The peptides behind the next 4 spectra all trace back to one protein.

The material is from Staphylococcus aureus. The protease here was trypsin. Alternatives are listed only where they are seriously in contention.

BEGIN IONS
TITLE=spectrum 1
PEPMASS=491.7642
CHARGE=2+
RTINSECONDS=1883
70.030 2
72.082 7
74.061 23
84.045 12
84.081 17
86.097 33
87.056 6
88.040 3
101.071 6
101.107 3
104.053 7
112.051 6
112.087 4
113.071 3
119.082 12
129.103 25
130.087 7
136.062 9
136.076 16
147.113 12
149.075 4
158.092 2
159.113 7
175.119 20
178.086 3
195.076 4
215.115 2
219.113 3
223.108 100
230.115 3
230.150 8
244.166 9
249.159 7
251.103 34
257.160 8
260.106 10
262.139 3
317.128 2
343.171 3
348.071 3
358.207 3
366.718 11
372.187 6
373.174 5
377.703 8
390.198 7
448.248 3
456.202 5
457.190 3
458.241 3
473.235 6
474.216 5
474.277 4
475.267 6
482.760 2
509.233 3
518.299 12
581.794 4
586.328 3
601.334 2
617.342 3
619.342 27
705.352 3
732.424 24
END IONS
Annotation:
mz,ion
74.061,imm T
84.045,imm Q-NH3
84.081,imm K-NH3
86.097,imm L/I
88.040,imm D
101.071,imm Q
101.107,imm K
129.103,y1-H2O
130.087,y1-NH3
136.076,imm Y
147.113,y1
223.108,a2
230.150,internal TK
251.103,b2
257.160,internal KQ
262.139,y2
358.207,y6-NH3 2+
366.718,y6 2+
372.187,y3-H2O
373.174,y3-NH3
390.198,y3
448.248,y7 2+
473.235,internal TKQD
482.760,prec-H2O 2+
518.299,y4
601.334,y5-H2O
619.342,y5
732.424,y6
Sequences that fit: {"SYITKQDK": "99%"}

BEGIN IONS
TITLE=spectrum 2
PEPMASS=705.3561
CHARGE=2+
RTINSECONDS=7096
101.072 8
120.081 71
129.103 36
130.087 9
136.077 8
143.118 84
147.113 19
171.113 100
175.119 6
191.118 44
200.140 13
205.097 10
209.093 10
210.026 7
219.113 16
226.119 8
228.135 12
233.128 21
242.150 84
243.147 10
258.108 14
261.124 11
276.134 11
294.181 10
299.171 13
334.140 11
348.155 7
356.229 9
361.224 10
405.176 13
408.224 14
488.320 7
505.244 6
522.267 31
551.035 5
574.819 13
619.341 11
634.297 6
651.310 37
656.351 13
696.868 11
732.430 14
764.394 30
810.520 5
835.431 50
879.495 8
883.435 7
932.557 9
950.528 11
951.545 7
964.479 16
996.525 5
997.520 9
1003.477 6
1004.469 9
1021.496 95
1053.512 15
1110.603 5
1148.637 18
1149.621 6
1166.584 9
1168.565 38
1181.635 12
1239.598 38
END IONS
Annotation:
mz,ion
120.081,imm F
129.103,y1-H2O
130.087,y1-NH3
143.118,a2
147.113,y1
171.113,b2
191.118,internal AF-CO
205.097,internal FG
219.113,internal AF
242.150,b3
258.108,internal GEA
276.134,internal AFG
294.181,y2
334.140,internal FGE
405.176,internal AFGE
408.224,y3
505.244,y4-NH3
522.267,y4
651.310,y5
764.394,y6
835.431,y7
964.479,y8
1003.477,y9-H2O
1004.469,y9-NH3
1021.496,y9
1168.565,y10
1239.598,y11
Sequences that fit: {"AVAFGEALENNFK": "99%"}

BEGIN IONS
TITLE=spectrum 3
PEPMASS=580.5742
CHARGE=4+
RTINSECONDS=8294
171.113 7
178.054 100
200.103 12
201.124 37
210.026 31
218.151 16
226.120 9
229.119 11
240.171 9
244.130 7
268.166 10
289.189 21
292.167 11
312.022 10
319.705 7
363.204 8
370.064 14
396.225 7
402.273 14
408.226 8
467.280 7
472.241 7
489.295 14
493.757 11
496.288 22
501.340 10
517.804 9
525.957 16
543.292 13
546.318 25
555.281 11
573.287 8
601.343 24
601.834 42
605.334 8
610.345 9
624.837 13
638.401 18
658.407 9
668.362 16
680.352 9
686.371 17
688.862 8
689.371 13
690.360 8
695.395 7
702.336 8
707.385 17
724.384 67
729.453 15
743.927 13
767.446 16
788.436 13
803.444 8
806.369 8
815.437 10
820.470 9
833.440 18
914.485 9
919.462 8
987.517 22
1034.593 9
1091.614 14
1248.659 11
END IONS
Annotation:
mz,ion
171.113,internal GI
201.124,a2
218.151,y2
229.119,b2
244.130,internal DK
268.166,internal PGI
289.189,y3
319.705,y6 2+
396.225,internal PGIQ
402.273,y4
408.226,b7-H2O 2+
472.241,b4
489.295,y9 2+
496.288,y15 3+
501.340,y5
517.804,y10 2+
546.318,y11 2+
555.281,b5-H2O
573.287,b5
601.343,y12-H2O 2+
601.834,y12-NH3 2+
610.345,y12 2+
638.401,y6
668.362,b6-H2O
686.371,b6
695.395,y14 2+
743.927,y15 2+
767.446,y7
815.437,b7-H2O
833.440,b7
987.517,b9
1034.593,y10
1091.614,y11
Sequences that fit: {"DIDKTIFPGIQGGPLEHVIAAK": "99%"}

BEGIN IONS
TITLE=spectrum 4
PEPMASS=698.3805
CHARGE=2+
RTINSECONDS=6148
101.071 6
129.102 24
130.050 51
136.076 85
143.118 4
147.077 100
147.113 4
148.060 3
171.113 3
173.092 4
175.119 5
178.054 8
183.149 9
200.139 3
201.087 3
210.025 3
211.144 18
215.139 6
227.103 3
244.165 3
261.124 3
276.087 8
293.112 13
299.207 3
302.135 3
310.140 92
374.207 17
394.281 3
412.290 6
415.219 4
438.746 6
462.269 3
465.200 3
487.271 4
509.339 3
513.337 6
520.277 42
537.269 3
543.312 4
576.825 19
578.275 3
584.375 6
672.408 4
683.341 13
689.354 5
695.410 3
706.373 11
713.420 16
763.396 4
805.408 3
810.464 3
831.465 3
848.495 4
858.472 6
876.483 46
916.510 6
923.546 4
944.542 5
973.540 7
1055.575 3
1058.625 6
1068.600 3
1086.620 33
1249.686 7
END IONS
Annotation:
mz,ion
101.071,imm Q
130.050,y1-NH3
136.076,imm Y
143.118,a2
147.077,y1
171.113,b2
173.092,internal TA
183.149,internal PL-CO
200.139,internal AK
201.087,internal AE
211.144,internal PL
215.139,internal LT
261.124,internal YP
293.112,y2-NH3
299.207,b3
302.135,internal TAE
310.140,y2
374.207,internal YPL
394.281,b4-H2O
412.290,b4
415.219,internal LTAE
438.746,b8 2+
465.200,internal TAEY
487.271,b9 2+
513.337,b5
520.277,y4
537.269,internal YPLY
584.375,b6
683.341,y5
695.410,b7-H2O
713.420,b7
858.472,b8-H2O
876.483,b8
973.540,b9
1058.625,a10
1068.600,b10-H2O
1086.620,b10
1249.686,b11
Sequences that fit: {"VAKLTAEYPLYQ": "99%"}

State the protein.
Serine hydroxymethyltransferase (glyA, P66803).

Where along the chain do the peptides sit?
SYITKQDK (2-9), DIDKTIFPGIQGGPLEHVIAAK (245-266), AVAFGEALENNFK (267-279), VAKLTAEYPLYQ (401-412).

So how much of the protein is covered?
covered=55; length=412 residues; coverage=13%